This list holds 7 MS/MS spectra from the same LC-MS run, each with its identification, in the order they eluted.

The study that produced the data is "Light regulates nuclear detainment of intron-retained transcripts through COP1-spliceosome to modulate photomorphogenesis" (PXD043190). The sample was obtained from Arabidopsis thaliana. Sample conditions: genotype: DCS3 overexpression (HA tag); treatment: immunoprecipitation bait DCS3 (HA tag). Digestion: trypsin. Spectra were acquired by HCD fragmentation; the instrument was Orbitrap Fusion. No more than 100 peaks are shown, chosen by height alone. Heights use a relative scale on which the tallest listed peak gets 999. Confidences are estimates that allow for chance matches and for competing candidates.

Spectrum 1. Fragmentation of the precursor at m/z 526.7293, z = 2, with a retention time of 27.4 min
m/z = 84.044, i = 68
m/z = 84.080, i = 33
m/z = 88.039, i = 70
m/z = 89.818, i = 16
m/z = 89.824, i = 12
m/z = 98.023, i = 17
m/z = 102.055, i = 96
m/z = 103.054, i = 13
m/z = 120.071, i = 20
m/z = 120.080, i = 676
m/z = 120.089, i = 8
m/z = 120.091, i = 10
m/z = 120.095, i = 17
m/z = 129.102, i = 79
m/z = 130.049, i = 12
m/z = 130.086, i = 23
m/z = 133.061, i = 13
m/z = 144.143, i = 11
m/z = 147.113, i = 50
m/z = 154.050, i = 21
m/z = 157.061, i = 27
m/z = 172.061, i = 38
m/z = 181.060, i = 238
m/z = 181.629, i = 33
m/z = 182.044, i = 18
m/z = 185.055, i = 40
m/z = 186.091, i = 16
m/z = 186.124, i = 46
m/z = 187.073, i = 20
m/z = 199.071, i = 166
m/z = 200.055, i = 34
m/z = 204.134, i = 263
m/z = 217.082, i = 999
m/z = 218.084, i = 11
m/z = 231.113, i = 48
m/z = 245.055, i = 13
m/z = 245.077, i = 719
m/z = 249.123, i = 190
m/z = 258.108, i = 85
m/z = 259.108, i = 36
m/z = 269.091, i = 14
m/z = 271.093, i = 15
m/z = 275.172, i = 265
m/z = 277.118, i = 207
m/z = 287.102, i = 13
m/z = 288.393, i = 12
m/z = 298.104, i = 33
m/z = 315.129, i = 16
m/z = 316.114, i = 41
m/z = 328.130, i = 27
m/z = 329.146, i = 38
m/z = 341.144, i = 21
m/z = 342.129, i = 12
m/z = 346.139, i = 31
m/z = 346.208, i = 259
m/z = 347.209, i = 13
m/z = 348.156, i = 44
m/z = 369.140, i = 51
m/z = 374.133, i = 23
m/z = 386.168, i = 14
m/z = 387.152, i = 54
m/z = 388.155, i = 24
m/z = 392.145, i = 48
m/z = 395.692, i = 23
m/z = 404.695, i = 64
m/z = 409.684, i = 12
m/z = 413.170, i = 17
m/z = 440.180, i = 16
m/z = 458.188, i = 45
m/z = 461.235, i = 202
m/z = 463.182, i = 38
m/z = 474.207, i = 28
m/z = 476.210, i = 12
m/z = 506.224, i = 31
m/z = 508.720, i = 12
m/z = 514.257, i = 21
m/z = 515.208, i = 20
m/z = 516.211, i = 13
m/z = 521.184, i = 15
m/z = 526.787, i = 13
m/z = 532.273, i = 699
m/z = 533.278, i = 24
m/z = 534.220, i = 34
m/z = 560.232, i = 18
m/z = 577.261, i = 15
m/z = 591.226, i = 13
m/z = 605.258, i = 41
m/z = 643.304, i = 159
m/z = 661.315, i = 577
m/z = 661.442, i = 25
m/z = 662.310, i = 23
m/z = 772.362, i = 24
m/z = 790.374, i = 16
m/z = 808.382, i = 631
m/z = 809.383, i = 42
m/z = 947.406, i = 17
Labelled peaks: 84.04 = E-H2O immonium; 84.08 = K-NH3 immonium; 88.04 = a1; 102.06 = E immonium; 120.08 = F immonium; 129.10 = y1-H2O; 130.09 = y1-NH3; 147.11 = y1; 186.12 = y2-H2O; 187.07 = int AD; 204.13 = y2; 217.08 = a2; 218.08 = a2 13C; 245.08 = b2; 249.12 = int EF-CO; 258.11 = int ADA; 259.11 = int EF-H2O; 275.17 = y3; 277.12 = int EF; 298.10 = int EAD-H2O; 315.13 = int DAAG; 316.11 = int EAD; 329.15 = int ADAA; 346.21 = y4; 347.21 = y4 13C; 348.16 = int FEA; 374.13 = b3-H2O; 387.15 = int EADA; 388.16 = int EADA 13C; 392.15 = b3; 395.69 = y8-H2O++; 404.70 = y8++; 461.24 = y5; 463.18 = int FEAD; 514.26 = y6-H2O; 521.18 = b4; 532.27 = y6; 533.28 = y6 13C; 643.30 = y7-H2O; 661.32 = y7; 790.37 = y8-H2O; 808.38 = y8; 809.38 = y8 13C
What it could be:
- DEFEADAAGK, 0.99
Elemental formula: C44H65N11O19

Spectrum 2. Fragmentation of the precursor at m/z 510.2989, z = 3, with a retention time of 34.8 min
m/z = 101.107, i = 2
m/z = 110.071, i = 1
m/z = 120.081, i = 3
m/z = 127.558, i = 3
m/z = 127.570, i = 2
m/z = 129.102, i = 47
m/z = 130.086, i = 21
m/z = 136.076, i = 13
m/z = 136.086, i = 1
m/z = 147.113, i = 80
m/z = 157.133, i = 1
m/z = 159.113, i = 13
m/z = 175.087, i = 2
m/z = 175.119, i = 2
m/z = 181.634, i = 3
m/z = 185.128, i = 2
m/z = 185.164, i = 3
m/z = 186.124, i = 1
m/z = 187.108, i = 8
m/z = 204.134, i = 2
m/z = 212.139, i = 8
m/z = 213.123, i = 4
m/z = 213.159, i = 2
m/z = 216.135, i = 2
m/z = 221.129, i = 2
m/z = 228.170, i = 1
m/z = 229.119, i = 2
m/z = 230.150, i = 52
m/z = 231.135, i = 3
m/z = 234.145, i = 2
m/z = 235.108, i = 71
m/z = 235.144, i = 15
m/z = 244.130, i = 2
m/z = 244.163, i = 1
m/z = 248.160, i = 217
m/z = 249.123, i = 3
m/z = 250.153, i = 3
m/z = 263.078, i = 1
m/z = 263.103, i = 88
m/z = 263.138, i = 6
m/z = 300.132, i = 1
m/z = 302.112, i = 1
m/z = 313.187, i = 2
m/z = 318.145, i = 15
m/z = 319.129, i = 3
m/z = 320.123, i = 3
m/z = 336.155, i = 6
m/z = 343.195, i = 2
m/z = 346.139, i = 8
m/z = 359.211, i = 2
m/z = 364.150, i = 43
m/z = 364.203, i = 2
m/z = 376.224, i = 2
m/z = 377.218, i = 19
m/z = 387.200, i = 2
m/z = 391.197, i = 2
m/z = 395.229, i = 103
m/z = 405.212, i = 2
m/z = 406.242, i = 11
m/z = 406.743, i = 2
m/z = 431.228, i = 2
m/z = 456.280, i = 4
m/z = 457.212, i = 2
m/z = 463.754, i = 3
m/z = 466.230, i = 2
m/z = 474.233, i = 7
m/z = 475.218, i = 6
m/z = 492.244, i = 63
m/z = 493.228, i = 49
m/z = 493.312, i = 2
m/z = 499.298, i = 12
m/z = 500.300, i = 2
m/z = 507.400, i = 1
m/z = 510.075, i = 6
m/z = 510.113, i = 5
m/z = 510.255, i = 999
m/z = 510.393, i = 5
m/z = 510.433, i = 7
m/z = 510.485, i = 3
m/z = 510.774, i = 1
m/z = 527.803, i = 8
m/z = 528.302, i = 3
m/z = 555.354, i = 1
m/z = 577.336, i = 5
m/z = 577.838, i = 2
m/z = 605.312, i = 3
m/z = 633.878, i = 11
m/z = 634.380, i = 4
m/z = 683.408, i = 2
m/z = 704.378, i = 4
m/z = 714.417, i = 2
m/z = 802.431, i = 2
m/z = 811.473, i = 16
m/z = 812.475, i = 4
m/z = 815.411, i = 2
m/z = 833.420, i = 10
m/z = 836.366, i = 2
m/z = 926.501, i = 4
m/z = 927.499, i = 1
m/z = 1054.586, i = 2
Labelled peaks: 101.11 = K immonium; 136.08 = Y immonium; 175.12 = y1; 235.14 = a2; 250.15 = y4++; 263.14 = b2; 376.22 = b3; 406.24 = y7++; 406.74 = y7++ 13C; 463.75 = y8++; 499.30 = y4; 500.30 = y4 13C; 527.80 = y9++; 528.30 = y9++ 13C; 577.34 = y10++; 577.84 = y10++ 13C; 633.88 = y11++; 634.38 = y11++ 13C; 683.41 = y12++; 714.42 = y6; 811.47 = y7; 812.48 = y7 13C; 926.50 = y8; 927.50 = y8 13C; 1054.59 = y9
What it could be:
- YVLVKDPSKPQVR, 0.90
Elemental formula: C70H117N19O19

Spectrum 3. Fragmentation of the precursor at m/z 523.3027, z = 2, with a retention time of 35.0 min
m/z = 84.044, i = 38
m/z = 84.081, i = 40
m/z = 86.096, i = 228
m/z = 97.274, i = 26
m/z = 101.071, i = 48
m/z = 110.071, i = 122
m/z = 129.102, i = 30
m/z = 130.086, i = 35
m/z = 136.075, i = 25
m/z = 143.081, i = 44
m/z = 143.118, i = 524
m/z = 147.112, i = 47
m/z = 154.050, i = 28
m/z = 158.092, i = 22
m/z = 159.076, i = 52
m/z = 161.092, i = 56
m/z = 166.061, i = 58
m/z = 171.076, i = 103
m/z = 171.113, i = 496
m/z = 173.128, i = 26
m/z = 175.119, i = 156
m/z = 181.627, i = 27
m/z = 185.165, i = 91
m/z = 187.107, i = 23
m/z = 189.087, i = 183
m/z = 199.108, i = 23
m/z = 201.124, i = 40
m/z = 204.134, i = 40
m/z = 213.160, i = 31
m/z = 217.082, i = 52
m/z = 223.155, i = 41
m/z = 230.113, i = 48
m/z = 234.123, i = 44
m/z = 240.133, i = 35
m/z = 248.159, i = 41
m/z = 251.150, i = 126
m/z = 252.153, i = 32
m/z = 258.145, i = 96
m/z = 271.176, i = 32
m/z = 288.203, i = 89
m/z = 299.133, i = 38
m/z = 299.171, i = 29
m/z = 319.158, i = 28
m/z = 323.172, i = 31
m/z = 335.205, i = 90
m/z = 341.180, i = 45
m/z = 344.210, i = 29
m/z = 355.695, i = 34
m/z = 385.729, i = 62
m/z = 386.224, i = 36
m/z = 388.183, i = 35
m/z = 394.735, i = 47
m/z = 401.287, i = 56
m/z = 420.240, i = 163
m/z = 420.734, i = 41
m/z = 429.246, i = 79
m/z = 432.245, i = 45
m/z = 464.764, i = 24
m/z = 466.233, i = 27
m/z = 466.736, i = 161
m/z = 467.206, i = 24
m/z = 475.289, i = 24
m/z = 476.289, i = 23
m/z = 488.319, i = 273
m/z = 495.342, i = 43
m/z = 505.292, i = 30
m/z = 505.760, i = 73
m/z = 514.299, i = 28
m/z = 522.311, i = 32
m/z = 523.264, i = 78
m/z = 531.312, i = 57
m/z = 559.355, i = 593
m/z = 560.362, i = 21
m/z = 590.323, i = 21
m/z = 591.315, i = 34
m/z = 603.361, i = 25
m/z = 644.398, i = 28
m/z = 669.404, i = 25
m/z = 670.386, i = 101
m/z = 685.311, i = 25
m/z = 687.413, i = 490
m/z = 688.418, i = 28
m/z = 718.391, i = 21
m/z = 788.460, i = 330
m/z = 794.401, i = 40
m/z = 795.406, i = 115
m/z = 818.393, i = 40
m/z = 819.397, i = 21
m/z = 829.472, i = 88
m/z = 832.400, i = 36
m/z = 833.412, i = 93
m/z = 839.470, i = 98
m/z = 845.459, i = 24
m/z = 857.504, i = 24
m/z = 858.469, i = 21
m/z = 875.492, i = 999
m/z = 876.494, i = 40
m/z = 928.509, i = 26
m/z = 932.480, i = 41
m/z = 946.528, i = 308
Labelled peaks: 84.04 = Q-NH3 immonium; 86.10 = L/I immonium; 101.07 = Q immonium; 143.12 = a2; 158.09 = y1-NH3; 159.08 = int AS; 161.09 = int ST-CO; 171.08 = int ST-H2O; 171.11 = b2; 173.13 = int SL-CO; 175.12 = y1; 189.09 = int ST; 201.12 = int SL; 230.11 = int TQ; 240.13 = b3-H2O; 258.15 = b3; 271.18 = y2-NH3; 288.20 = y2; 335.21 = y6-H2O++; 341.18 = b4-H2O; 344.21 = y6++; 385.73 = y7-H2O++; 386.22 = y7-NH3++; 388.18 = int ASTQ; 394.74 = y7++; 401.29 = y3; 429.25 = y8-H2O++; 464.76 = y9-H2O++; 488.32 = y4; 514.30 = precursor-H2O++; 559.36 = y5; 560.36 = y5 13C; 669.40 = y6-H2O; 670.39 = y6-NH3; 687.41 = y6; 688.42 = y6 13C; 788.46 = y7; 858.47 = y8-NH3; 875.49 = y8; 876.49 = y8 13C; 946.53 = y9
What it could be:
- VASTQASLLR, 0.99
Elemental formula: C44H80N14O15

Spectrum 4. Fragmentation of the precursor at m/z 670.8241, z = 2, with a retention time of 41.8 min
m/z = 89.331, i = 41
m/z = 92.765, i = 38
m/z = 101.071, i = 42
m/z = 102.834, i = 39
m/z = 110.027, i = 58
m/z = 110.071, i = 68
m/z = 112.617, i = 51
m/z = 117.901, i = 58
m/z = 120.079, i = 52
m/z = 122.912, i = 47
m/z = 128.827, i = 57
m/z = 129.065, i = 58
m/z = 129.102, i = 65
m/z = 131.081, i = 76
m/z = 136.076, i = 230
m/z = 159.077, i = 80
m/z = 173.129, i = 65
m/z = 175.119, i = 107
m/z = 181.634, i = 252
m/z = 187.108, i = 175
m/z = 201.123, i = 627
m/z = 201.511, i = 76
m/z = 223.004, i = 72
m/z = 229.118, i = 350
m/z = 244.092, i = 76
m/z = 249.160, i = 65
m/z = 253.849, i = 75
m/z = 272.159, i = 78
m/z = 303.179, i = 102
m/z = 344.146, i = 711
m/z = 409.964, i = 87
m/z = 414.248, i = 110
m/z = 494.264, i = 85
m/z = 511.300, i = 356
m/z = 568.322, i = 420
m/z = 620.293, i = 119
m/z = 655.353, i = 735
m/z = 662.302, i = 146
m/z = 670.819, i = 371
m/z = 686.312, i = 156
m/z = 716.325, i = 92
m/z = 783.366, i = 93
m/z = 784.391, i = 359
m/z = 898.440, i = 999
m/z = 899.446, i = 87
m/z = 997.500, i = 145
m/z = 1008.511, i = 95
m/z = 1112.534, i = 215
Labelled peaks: 175.12 = y1; 201.12 = a2; 229.12 = b2; 244.09 = int NE; 344.15 = b3; 414.25 = y4; 511.30 = y5; 568.32 = y6; 655.35 = y7; 784.39 = y8; 898.44 = y9; 899.45 = y9 13C; 997.50 = y10; 1112.53 = y11
What it could be:
- DLDVNESGPPAAR, 0.99
Elemental formula: C55H89N17O22; Protein match: Probable aquaporin PIP2-4 (PIP2-4, Q9FF53); Position in protein: 4-16; Taxon: Arabidopsis thaliana

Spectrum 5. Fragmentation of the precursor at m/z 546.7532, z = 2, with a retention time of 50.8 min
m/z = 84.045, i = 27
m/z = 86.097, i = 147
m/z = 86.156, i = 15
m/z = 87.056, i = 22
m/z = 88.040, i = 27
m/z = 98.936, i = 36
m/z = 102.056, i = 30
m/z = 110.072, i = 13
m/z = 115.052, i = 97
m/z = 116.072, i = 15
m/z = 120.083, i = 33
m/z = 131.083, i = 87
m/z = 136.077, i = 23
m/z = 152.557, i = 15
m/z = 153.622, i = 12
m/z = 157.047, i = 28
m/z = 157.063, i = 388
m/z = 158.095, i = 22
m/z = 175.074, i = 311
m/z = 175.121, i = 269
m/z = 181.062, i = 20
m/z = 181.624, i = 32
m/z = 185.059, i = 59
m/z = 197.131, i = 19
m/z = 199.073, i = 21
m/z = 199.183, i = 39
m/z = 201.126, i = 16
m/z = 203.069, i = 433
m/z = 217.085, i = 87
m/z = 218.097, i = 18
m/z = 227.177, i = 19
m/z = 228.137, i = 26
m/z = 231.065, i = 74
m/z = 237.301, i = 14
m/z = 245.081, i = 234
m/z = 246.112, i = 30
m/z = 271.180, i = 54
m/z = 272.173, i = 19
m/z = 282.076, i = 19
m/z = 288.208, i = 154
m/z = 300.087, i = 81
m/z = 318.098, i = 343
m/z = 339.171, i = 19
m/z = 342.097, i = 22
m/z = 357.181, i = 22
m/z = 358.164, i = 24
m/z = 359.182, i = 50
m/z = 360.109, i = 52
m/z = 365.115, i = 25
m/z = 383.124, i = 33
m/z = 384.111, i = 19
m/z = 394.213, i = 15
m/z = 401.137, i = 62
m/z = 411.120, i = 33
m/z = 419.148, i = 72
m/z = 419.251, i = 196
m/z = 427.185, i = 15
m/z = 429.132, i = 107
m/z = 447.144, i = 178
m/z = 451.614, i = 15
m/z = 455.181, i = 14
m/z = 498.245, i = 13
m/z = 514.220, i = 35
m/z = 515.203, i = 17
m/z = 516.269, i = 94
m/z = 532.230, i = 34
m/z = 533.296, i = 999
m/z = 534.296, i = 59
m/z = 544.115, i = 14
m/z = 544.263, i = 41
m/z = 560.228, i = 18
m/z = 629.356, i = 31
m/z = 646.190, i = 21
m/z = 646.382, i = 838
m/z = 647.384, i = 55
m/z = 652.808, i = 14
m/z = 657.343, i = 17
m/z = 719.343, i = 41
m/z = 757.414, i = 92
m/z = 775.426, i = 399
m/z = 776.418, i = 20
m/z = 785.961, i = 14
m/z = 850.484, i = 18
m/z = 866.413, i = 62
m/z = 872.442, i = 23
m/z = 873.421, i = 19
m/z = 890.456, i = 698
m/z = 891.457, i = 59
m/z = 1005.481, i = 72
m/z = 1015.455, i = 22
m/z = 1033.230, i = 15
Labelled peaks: 84.05 = E-H2O immonium; 86.10 = L/I immonium; 87.06 = N immonium; 88.04 = D immonium; 102.06 = E immonium; 158.10 = y1-NH3; 175.07 = a2; 175.12 = y1; 185.06 = b2-H2O; 203.07 = b2; 217.09 = int DE-CO; 228.14 = int IN; 231.07 = int DD; 245.08 = int DE; 271.18 = y2-NH3; 288.21 = y2; 300.09 = b3-H2O; 318.10 = b3; 339.17 = int EIN-H2O; 342.10 = int DDE-H2O; 357.18 = int EIN; 358.16 = int DEI; 359.18 = int INM; 360.11 = int DDE; 419.15 = a4; 419.25 = y3; 429.13 = b4-H2O; 447.14 = b4; 516.27 = y4-NH3; 532.23 = a5; 533.30 = y4; 534.30 = y4 13C; 560.23 = b5; 629.36 = y5-NH3; 646.38 = y5; 647.38 = y5 13C; 757.41 = y6-H2O; 775.43 = y6; 872.44 = y7-H2O; 873.42 = y7-NH3; 890.46 = y7; 891.46 = y7 13C; 1005.48 = y8
What it could be:
- SDDEINMLR, 0.99
Elemental formula: C43H73N13O18S; Protein match: (thale cress) hypothetical protein (At2g30710, A0A178VNP5); Position in protein: 194-202; Taxon: Arabidopsis thaliana

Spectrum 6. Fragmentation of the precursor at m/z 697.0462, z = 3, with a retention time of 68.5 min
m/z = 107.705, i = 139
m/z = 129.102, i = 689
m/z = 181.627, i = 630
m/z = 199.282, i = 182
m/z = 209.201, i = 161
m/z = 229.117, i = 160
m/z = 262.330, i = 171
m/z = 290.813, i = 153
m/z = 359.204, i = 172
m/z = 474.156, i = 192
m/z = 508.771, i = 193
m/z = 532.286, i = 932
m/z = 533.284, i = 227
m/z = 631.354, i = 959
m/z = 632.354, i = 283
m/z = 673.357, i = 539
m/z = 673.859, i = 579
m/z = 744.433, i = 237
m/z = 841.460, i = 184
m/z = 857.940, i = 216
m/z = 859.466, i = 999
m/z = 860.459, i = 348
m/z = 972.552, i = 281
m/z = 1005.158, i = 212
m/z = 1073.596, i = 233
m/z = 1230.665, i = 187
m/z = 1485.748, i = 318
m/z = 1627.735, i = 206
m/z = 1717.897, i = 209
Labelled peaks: 229.12 = int LD; 508.77 = b9++; 532.29 = y5; 533.28 = y5 13C; 631.35 = y6; 632.35 = y6 13C; 673.36 = b12++; 673.86 = b12++ 13C; 744.43 = y7; 841.46 = y8-H2O; 859.47 = y8; 972.55 = y9; 1073.60 = y10; 1230.67 = b11; 1485.75 = y14
What it could be:
- KYALKPDAETLDIVNTAAR, 0.90
Elemental formula: C92H153N25O30; Protein match: (thale cress) hypothetical protein (At3g17020, A0A384KJY5); Position in protein: 77-95; Taxon: Arabidopsis thaliana

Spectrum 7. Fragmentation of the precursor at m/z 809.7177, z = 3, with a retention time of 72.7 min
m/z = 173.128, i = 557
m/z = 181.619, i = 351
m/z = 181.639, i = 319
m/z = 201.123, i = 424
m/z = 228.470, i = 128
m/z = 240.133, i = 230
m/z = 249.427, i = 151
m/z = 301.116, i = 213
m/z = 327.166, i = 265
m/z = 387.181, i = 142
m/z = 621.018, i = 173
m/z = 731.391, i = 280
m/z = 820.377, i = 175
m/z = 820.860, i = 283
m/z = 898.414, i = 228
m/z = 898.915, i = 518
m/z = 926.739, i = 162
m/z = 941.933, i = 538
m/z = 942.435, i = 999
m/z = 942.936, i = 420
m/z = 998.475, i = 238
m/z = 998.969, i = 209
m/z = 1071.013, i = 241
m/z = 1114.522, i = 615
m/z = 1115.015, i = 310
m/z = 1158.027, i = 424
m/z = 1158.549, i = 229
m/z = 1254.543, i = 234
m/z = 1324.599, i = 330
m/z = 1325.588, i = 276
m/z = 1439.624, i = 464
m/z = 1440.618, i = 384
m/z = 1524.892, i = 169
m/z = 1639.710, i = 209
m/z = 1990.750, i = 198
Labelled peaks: 173.13 = a2; 201.12 = b2; 327.17 = b4-H2O; 731.39 = y5; 820.38 = y13++; 898.41 = y15++; 941.93 = y16++; 942.44 = y16++ 13C; 942.94 = y16++ 13C2; 998.48 = y17++; 998.97 = y17++ 13C; 1324.60 = y10; 1439.62 = y11; 1440.62 = y11 13C; 1639.71 = y13
What it could be:
- ISSGSISGVTVDAYEDDNRQWK, 0.90
Elemental formula: C103H159N29O39; Protein match: Probable methyltransferase PMT2 (At1g26850, B9DFI7); Position in protein: 425-446; Taxon: Arabidopsis thaliana